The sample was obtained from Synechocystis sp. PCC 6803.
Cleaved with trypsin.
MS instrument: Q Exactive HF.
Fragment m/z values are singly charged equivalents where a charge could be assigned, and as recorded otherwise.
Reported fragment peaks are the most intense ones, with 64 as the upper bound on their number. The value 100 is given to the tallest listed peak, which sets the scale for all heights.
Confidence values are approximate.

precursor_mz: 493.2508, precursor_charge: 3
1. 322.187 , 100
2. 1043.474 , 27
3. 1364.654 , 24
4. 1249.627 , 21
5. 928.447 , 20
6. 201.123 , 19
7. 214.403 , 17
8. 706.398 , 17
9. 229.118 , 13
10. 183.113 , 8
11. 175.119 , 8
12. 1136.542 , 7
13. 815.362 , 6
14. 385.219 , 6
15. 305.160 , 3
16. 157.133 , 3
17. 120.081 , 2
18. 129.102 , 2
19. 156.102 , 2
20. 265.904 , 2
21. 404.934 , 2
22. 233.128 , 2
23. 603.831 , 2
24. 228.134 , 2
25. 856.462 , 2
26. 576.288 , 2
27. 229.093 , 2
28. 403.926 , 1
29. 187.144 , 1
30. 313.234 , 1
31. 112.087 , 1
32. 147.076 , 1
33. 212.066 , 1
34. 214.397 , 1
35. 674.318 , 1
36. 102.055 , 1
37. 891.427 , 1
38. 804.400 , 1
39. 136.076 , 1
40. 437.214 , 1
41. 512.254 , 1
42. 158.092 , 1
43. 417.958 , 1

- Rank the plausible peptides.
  {"IDLNNSDIRDFR": "99%"}

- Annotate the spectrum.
  322.187 (y2), 1364.654 (y11), 1249.627 (y10), 201.123 (a2), 706.398 (y5), 229.118 (b2), 175.119 (y1), 1136.542 (y9), 385.219 (int(DIR)), 305.160 (y2-NH3), 120.081 (immonium F), 228.134 (int(LN)), 576.288 (y4-NH3), 229.093 (int(NN)), 112.087 (immonium R-NH3), 674.318 (y11-NH3^2), 891.427 (y7-NH3), 804.400 (y6-NH3), 437.214 (y3), 158.092 (y1-NH3)

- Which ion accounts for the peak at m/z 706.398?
  The peak at m/z 706.398 belongs to y5, i.e. the last 5 residues (IRDFR), charge 1+.

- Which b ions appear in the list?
  b2.

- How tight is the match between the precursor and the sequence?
  theoretical_mz=493.2513; error=-1.0 ppm.

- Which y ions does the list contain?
  y1, y2, y3, y5, y9, y10 and y11.